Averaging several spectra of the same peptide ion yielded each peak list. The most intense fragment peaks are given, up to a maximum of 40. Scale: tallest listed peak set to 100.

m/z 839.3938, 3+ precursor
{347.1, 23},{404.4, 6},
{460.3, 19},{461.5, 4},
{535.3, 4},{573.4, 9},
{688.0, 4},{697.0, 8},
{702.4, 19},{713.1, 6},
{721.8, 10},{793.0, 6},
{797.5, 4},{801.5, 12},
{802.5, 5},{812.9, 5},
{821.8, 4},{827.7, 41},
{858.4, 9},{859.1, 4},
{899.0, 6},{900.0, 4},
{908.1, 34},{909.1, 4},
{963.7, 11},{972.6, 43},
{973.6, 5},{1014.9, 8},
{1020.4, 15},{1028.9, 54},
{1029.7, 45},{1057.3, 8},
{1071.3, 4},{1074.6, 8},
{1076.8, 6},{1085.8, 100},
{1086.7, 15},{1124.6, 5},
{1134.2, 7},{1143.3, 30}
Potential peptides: {"(itraq8)-VMNC(cam)GGGGSC(cam)GTC(cam)IVEILDGR": "99%"}
Calculated mass: 2515.1594 Da
Explained intensity: 73%
Annotation: 347.1 y(3) | 404.4 b(1) | 460.3 y(4) | 461.5 y(4) 13C | 535.3 b(2) | 573.4 y(5) | 688.0 y(12)-H2O++ | 697.0 y(12)++ | 702.4 y(6) | 721.8 b(12)++ | 793.0 b(13)-H2O++ | 797.5 y(15)++ | 801.5 y(7) | 802.5 y(7) 13C | 858.4 b(14)++ | 899.0 b(15)-H2O++ | 908.1 b(15)++ | 963.7 b(16)-H2O++ | 972.6 b(16)++ | 1028.9 b(17)++ | 1057.3 y(20)++ | 1074.6 y(9) | 1085.8 b(18)++ | 1124.6 b(9) | 1134.2 b(19)-H2O++ | 1143.3 b(19)++

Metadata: organism=Arabidopsis thaliana. Fragmentation type: CID. Fragment m/z values are accurate only to about 0.5.